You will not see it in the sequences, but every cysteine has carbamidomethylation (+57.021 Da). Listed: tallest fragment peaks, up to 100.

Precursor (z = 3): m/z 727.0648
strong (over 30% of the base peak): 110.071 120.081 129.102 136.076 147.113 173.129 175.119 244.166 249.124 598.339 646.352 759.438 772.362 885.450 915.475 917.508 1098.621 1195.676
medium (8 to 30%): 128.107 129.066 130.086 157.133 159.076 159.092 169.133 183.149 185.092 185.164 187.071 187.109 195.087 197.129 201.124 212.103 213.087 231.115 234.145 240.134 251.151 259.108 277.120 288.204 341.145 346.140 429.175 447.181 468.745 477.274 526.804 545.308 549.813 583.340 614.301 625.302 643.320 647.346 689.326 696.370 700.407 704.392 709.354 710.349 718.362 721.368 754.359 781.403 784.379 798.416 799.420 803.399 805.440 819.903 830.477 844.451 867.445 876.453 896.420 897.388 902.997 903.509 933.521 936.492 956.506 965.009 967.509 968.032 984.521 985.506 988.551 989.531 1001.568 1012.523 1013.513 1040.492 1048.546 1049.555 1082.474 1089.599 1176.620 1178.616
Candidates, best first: {"GHFTSLELVPPSTLTTTHLK": 0.90}
Mods: none; Molecular formula: C99H159N25O30; Calculated monoisotopic mass: 2178.1685 Da; Mass error: +1.9 ppm; Explained intensity: 34%; Bond coverage: 9 of 19; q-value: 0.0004; From protein: Microtubule-actin cross-linking factor 1, isoforms 1/2/3/4/5 (MACF1, Q9UPN3); Residues: 530-549; Protein's organism: Homo sapiens; Precursor neutral mass: 2178.173 Da
Assignments: 110.071 Imm-H, 120.081 Imm-F, 129.102 y1-H2O, 130.086 y1-NH3, 147.113 y1, 195.087 b2, 549.813 y10(2+), 598.339 y11(2+), 625.302 b6-H2O, 643.320 b6, 700.407 y6, 754.359 b7-H2O, 772.362 b7, 867.445 b8-H2O, 885.450 b8, 984.521 b9, 1001.568 y9, 1098.621 y10, 1178.616 b11, 1195.676 y11

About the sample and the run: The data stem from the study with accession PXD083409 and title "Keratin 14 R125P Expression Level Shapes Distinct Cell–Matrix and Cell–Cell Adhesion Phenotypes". Taxonomy: Homo sapiens. Recorded for this sample: material: integrin adhesion complexes from keratinocytes; time: 72 h culture; extract: DTBP-crosslinked integrin adhesion complex isolation, in-gel trypsin digestion. The protease here was trypsin. These spectra were measured on Q Exactive HF.